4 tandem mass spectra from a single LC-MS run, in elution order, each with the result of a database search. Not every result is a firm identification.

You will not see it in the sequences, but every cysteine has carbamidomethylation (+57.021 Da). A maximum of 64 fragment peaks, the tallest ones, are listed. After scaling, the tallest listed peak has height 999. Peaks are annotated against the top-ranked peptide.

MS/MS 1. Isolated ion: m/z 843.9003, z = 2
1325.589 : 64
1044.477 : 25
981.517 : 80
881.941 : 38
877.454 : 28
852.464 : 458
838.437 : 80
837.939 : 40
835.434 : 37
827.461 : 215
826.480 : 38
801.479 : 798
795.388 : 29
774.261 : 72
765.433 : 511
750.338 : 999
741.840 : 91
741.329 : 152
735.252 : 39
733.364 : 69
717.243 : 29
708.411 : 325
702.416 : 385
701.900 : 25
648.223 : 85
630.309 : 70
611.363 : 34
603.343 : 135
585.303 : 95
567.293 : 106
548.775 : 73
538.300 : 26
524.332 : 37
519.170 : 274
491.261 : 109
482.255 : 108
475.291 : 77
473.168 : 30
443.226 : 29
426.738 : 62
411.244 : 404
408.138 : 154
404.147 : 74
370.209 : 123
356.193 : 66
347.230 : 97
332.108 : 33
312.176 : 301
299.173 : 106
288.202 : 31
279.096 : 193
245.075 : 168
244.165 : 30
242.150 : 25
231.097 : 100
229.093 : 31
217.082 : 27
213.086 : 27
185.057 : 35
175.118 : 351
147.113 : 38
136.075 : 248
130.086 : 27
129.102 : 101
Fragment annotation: y1 = 175.12 | y2 = 312.18 | y3 = 411.24 | y4 = 524.33 | y5 = 611.36 | y6 = 708.41 | y7 = 765.43 | y8 = 852.46 | y8^2 = 426.74 | y9 = 981.52 | y9^2 = 491.26 | y10^2 = 548.78 | y11^2 = 630.31 | b2 = 299.17 | y8-17 = 835.43 | y9-18^2 = 482.26 | y13-17^2 = 750.34 | int. ES = 217.08 | int. DE = 245.08 | int. YD = 279.10 | int. DES = 332.11 | int. EYD = 408.14 | immonium Y = 136.08
Matches: {"(+42.01)-KQEYDESGPSIVHR": "90%"}
Bonds covered: 12 of 13

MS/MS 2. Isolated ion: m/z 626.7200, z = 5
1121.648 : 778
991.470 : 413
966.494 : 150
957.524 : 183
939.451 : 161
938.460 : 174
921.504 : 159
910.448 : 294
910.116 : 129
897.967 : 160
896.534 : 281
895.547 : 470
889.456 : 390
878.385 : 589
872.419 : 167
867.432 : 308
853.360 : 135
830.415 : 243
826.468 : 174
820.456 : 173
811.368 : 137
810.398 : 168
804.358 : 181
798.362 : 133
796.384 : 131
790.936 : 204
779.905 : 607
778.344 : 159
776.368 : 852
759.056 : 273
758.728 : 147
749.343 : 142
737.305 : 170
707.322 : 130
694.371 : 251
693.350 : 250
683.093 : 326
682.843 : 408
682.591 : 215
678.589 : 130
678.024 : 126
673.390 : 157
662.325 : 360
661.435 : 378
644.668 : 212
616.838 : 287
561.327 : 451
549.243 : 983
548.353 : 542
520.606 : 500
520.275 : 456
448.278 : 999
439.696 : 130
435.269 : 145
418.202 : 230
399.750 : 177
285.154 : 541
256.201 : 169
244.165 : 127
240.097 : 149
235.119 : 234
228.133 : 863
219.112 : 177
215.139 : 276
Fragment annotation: y3 = 435.27 | y4 = 548.35 | y5 = 661.44 | y6^2 = 399.75 | y7 = 895.55 | y7^2 = 448.28 | y9 = 1121.65 | y9^2 = 561.33 | y11^2 = 694.37 | y14^2 = 897.97 | y15^2 = 966.49 | y15^3 = 644.67 | y18^3 = 758.73 | y20^3 = 830.42 | b2 = 228.13 | b3 = 285.15 | y10-18^2 = 616.84 | y14-17^2 = 889.46 | y18^3 iso1 = 759.06
Matches: {"NLGVQQSQGWVHYMIHEPEPHILLFR as its M+1 isotope": "45%", "NLGVQ(+0.98)QSQGWVHYMIHEPEPHILLFR": "15%", "NLGVQQ(+0.98)SQGWVHYMIHEPEPHILLFR": "15%", "NLGVQQSQ(+0.98)GWVHYMIHEPEPHILLFR": "15%"}

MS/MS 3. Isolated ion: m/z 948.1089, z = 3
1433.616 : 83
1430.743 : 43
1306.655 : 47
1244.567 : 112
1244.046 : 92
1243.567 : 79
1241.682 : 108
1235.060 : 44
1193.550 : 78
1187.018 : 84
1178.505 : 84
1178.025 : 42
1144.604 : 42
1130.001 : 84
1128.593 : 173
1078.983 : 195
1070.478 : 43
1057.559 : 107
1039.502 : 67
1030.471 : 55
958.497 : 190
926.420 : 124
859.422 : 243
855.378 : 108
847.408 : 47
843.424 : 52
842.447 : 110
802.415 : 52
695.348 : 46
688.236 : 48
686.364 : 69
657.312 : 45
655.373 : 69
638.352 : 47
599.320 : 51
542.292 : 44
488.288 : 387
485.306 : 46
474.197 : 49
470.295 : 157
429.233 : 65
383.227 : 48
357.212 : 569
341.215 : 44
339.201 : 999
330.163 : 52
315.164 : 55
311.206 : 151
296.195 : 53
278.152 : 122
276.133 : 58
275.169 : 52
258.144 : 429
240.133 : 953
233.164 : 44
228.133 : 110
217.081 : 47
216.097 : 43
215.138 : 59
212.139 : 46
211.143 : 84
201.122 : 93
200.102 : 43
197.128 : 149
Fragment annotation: y2 = 278.15 | y4 = 488.29 | y6 = 802.42 | y11 = 1433.62 | y18^2 = 1078.98 | y20^2 = 1187.02 | y21^2 = 1243.57 | b2 = 258.14 | b3 = 357.21 | b4 = 470.30 | b6 = 686.36 | b20^2 = 1178.03 | y5-17 = 599.32 | y18-17^2 = 1070.48 | y20-17^2 = 1178.51 | y21-17^2 = 1235.06 | b2-18 = 240.13 | b3-18 = 339.20 | int. TV = 201.12 | int. PI = 211.14 | int. DT = 217.08 | int. IN = 228.13 | int. IDT = 330.16 | int. TVID = 429.23 | int. PGFGD = 474.20
Matches: {"(+43.01)-LTVIDTPGFGDHINNENCWQPIMK": "90%"}
Bonds covered: 8 of 23

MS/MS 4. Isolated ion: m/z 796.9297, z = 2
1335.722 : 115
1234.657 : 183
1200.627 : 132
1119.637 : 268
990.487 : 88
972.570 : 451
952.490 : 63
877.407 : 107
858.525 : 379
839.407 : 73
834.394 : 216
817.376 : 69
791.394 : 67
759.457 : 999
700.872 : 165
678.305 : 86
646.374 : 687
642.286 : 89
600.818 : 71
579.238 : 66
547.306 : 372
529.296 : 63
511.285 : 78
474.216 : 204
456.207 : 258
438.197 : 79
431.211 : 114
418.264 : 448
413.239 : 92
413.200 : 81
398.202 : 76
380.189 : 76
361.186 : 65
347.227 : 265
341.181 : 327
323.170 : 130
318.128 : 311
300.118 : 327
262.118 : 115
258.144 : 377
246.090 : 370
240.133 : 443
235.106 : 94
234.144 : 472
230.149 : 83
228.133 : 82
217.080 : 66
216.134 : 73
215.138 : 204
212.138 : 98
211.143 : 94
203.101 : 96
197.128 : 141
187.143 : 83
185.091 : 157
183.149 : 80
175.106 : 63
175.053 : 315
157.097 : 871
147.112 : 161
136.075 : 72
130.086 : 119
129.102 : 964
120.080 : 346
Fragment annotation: y1 = 147.11 | y2 = 234.14 | y3 = 347.23 | y4 = 418.26 | y5 = 547.31 | y6 = 646.37 | y7 = 759.46 | y8 = 858.53 | y9 = 972.57 | y10 = 1119.64 | y11 = 1234.66 | b1 = 157.10 | b2 = 258.14 | b4 = 474.22 | b7 = 834.39 | y1-17 = 130.09 | y2-18 = 216.13 | y5-18 = 529.30 | b2-18 = 240.13 | b3-18 = 341.18 | b4-18 = 456.21 | b7-17 = 817.38 | a1 = 129.10 | a2 = 230.15 | int. TT-28 = 175.11 | int. TT-18 = 185.09 | int. TT = 203.10 | int. TD = 217.08 | int. FN = 262.12 | int. TTD-18 = 300.12 | int. TTD = 318.13 | int. FNV = 361.19 | int. IVEA = 413.24 | immonium F = 120.08
Matches: {"(+43.01)-LTTDFNVIVEALSK": "99%"}
Bonds covered: 13 of 13

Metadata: This sample is of Homo sapiens origin. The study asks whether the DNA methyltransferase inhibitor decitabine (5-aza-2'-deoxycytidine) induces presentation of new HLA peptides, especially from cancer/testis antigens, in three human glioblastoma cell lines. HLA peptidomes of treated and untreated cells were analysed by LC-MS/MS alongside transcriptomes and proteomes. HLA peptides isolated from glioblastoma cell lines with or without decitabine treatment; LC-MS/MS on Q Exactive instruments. The sample: material: glioblastoma cell line cells. Fragmentation was carried out by HCD.